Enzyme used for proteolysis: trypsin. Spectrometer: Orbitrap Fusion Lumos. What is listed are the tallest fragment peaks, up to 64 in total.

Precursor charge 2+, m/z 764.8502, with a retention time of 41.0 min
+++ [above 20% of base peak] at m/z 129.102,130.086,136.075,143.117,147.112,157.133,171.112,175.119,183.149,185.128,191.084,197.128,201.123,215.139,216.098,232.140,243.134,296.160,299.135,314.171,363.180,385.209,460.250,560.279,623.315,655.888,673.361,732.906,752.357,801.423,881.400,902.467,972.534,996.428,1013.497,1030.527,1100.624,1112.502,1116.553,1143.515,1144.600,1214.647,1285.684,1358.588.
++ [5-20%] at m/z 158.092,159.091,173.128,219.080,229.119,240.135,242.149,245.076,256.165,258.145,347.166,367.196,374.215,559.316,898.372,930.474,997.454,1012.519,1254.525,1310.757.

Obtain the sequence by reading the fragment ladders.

The neutral mass of the precursor (m/z 764.8502, 2+) is 1527.686 Da.

y series read C-terminus first; origin at water plus a proton (19.018):
y1 175.119: +156.101 = R
y2 232.140: +57.021 = G
y3 347.166: +115.026 = D
y4 460.250: +113.084 = L/I
y5 623.315: +163.065 = Y
y6 752.357: +129.042 = E
y7 881.400: +129.043 = E
y8 996.428: +115.028 = D
y 1358.588: +362.160 = a gap (residues unknown)
From the last y ion to the whole peptide (MH+): 170.11 = a gap consistent with A + V, or G + L/I

The b-ion series, read from the N-terminus, with a start of 1.007 (one proton):
b2 171.112: +170.105 = a gap consistent with A + V, or G + L/I
b3 258.145: +87.033 = S

Across the two ladders, b 258.145 to the complement of y 996.428: 275.13 = a gap consistent with F + Q, or K + M(+15.99)

The steps fix [gap 170.105]S[gap 275.13]DEEYLDGR, where a mass stands for residues that they leave open. Leu and Ile weigh the same, so both are written L.

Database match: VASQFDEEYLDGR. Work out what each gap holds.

170.105 Da is VA, whose residues add up to 170.106.
275.13 Da is QF, whose residues add up to 275.127.
Total: 1527.684 Da calculated, 1527.686 Da from the precursor.

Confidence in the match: confident
Fragment assignments:
  136.075 imm. Y
  143.117 a2
  158.092 y1-17
  171.112 b2
  175.119 y1
  232.140 y2
  240.135 b3-18
  258.145 b3
  347.166 y3
  460.250 y4
  623.315 y5
  752.357 y6
  881.400 y7
  996.428 y8
  1254.525 y10-17
  1358.588 y11